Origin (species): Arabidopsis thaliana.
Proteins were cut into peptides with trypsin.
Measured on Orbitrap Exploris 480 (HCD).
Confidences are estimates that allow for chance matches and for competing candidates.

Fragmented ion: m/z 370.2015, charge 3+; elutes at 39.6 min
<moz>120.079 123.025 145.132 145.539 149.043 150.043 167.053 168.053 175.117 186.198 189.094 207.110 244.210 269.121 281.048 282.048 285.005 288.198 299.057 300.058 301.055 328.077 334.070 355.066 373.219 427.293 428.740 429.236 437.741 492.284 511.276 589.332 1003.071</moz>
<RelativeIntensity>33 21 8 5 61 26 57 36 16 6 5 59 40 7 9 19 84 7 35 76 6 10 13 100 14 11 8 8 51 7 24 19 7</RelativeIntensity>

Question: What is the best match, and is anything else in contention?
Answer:
1. SFERPFGIR	99%

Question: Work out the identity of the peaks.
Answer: 120.079 Imm-F, 175.117 y1, 207.110 a2, 288.198 y2, 373.219 y6^2+, 428.740 y7-18^2+, 437.741 y7^2+, 492.284 y4, 511.276 y8^2+, 589.332 y5

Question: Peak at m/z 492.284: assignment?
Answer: m/z 492.284 corresponds to y4, i.e. the last 4 residues (FGIR), charge 1+.

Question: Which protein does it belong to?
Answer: Uncharacterized protein T25B15_20 (T25B15_20, Q9FT57), residues 153 to 161; it is shared, with other genes numbering 4.

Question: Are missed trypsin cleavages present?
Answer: Zero.